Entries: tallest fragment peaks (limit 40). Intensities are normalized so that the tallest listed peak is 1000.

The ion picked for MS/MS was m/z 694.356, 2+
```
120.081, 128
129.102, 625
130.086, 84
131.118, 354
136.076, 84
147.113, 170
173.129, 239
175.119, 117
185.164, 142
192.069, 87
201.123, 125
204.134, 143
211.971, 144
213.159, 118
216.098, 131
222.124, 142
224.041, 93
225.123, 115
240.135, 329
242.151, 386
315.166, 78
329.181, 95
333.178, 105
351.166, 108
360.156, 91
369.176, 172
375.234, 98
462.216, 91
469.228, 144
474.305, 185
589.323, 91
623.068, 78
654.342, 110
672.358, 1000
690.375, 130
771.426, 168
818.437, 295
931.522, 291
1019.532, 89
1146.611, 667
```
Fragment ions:
* 147.113 = y1
* 204.134 = y2
* 333.178 = y3
* 462.216 = y4
* 672.358 = y6
* 771.426 = y7
* 1019.532 = y9
* 240.135 = b2
* 369.176 = b3
* 129.102 = y1-18
* 130.086 = y1-17
* 315.166 = y3-18
* 654.342 = y6-18
* 222.124 = b2-18
* 351.166 = b3-18
* 469.228 = internal-PLEE
* 120.081 = immonium F
Likeliest peptide: [Gln->pyro-Glu]-QKETFVPLEEGK (very high, 99%)
PTMs: cyclisation to pyroglutamate on the N-terminus; Calculated monoisotopic mass: 1386.7031 Da; Matched intensity: 47%; Order taken from the database: Q1-K2, T4-F5, P7-L8

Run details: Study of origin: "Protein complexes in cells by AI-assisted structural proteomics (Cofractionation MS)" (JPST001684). Sampled organism(s): Bacillus subtilis subsp. subtilis str. 168. The sample: strain: 168. Peptides were generated by digestion with trypsin. Run on Q Exactive.